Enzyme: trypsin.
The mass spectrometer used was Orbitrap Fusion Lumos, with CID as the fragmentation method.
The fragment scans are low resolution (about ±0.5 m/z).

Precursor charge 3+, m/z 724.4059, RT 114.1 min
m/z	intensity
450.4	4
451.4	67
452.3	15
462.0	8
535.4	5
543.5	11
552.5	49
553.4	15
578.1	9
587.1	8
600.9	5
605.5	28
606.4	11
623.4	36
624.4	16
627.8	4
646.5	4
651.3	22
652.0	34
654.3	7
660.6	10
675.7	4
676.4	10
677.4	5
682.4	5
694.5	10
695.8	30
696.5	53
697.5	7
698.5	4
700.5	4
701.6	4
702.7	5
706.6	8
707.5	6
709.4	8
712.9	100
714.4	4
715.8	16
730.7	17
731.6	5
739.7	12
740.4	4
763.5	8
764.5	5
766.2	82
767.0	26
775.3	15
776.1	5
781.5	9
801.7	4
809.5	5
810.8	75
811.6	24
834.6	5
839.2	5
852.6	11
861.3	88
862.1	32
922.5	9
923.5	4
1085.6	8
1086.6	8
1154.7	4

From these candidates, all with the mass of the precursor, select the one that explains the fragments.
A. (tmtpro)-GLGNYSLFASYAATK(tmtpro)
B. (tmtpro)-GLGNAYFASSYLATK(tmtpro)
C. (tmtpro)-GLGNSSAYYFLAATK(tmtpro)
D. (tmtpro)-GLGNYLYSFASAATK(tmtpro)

D, which is (tmtpro)-GLGNYLYSFASAATK(tmtpro).

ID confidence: 99%
Fragment ions: b14^2+ (861.3), b12-H2O^2+ (766.2), b13^2+ (810.8), y1 (451.4), y2 (552.5), y3 (623.4), b10^2+ (695.8), y3-H2O (605.5), b9-H2O^2+ (651.3), b11-H2O^2+ (730.7), y3 isotope (624.4), b12^2+ (775.3), y1 isotope (452.3), y2 isotope (553.4), b11^2+ (739.7), y3-H2O isotope (606.4), y6 (852.6), b7^2+ (543.5), b9^2+ (660.6), y4-H2O (676.4), y4 (694.5), b8-H2O^2+ (578.1), b6 (922.5), y5 (781.5), b8^2+ (587.1), y8 (1086.6), b7 (1085.6), b5 (809.5), y6-H2O (834.6), b4 (646.5), b8-H2O (1154.7), b6 isotope (923.5)